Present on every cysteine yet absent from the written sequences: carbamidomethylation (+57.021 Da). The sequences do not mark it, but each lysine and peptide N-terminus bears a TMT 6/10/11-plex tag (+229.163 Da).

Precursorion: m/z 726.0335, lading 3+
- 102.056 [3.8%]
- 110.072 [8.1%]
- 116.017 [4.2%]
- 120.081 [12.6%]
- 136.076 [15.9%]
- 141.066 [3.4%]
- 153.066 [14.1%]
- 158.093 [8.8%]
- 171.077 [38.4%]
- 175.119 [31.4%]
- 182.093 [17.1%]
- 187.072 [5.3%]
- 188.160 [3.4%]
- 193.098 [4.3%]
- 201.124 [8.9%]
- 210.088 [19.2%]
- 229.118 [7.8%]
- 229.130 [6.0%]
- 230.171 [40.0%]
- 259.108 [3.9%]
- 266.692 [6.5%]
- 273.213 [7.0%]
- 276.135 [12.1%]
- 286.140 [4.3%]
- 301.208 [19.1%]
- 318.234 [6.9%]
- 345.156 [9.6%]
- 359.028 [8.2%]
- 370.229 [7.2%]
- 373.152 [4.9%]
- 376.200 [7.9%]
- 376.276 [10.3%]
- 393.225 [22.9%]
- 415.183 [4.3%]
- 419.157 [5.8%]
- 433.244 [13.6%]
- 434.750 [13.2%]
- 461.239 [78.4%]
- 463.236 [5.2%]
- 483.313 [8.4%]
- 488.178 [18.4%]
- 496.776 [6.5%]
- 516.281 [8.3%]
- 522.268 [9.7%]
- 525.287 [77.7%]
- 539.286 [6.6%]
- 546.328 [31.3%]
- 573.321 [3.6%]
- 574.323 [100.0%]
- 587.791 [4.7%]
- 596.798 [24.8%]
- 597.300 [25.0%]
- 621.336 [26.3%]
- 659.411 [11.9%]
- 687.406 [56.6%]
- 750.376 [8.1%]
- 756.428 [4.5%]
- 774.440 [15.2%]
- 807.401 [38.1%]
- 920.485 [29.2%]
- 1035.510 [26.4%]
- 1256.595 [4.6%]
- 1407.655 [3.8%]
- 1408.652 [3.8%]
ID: ACLISM[Oxidation]GYDLGEVEFAR, good
Precursor mass error: +11.2 ppm
Explained intensity: 62%
Bonds covered: 13 of 16
From protein: Alpha-actinin-3 (Actn3, O88990)
Observed mass: 2175.079 Da
Stretches of unproven order: M6-Y8, F15-A16
Annotated peaks: 574.323 (b3); 461.239 (b2); 687.406 (b4); 230.171 (whole tag); 807.401 (y7); 175.119 (y1); 546.328 (a3); 920.485 (y8); 1035.510 (y9); 621.336 (y5); 393.225 (y3); 301.208 (b1); 136.076 (imm(Y)); 774.440 (b5); 433.244 (a2); 120.081 (imm(F)); 659.411 (a4); 522.268 (y4); 201.124 (internal IS); 158.093 (y1-17); 750.376 (y6); 376.200 (y3-17); 229.118 (internal DL); 273.213 (a1); 229.130 (y2-17); 187.072 (internal GE); 1256.595 (b9); 756.428 (b5-18); 286.140 (internal DLG); 415.183 (internal DLGE); 102.056 (imm(E))

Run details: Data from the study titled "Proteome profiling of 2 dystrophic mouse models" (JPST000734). Sample organism: Mus musculus. Conditions of this sample: strain: C57BL/6 background; material: tibialis anterior muscle; health: mixed: healthy and Duchenne muscular dystrophy models; time: 16 weeks of age; multiplexed genotypes: wild type, mdx, mdx52 (3 mice each); fraction: IEF fraction 67. Cleavage enzyme: trypsin. Fragmentation: HCD; instrument: Q Exactive.